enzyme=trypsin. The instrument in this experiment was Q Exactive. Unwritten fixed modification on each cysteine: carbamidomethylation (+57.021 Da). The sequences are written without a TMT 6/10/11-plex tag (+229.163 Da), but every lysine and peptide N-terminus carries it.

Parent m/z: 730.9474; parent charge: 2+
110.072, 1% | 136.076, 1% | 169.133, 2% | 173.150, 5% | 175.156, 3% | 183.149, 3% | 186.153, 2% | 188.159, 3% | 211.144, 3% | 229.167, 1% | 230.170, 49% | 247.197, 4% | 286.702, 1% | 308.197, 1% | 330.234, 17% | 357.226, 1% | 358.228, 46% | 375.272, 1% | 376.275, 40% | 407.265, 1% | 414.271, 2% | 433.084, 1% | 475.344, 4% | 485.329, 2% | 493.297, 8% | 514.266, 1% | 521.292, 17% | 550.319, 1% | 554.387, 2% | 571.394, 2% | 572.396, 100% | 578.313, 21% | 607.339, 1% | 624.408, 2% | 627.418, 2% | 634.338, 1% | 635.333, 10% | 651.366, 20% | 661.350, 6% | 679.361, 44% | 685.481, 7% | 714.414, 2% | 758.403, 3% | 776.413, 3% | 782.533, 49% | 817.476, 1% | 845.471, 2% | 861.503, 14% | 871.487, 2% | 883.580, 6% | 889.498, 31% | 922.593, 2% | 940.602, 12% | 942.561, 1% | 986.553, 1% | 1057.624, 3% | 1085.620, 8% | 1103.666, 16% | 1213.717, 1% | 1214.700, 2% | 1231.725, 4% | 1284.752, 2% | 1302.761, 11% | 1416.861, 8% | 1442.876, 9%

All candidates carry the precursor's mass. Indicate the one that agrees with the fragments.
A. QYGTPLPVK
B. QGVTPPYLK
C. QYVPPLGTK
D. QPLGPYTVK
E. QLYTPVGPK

The answer is A. Matched b and y ions stand at 16 for A, 4 for B, 6 for C, 6 for D and 5 for E.

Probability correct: 0.99
Fragment annotation:
572.40,y3
782.53,y5
230.17,whole tag
358.23,b1
679.36,b4
376.28,y1
889.50,b6
578.31,b3
651.37,a4
330.23,a1
521.29,b2
1103.67,y8
861.50,a6
940.60,y7
493.30,a2
1085.62,b8
685.48,y4
883.58,y6
661.35,b4-H2O
475.34,y2
758.40,b5-H2O
211.14,int. PL
1057.62,a8
183.15,int. PL-CO
776.41,b5
871.49,b6-H2O
922.59,y7-H2O
554.39,y3-H2O
136.08,immonium Y
407.27,int. PLPV
986.55,b7
308.20,int. PLP
550.32,a3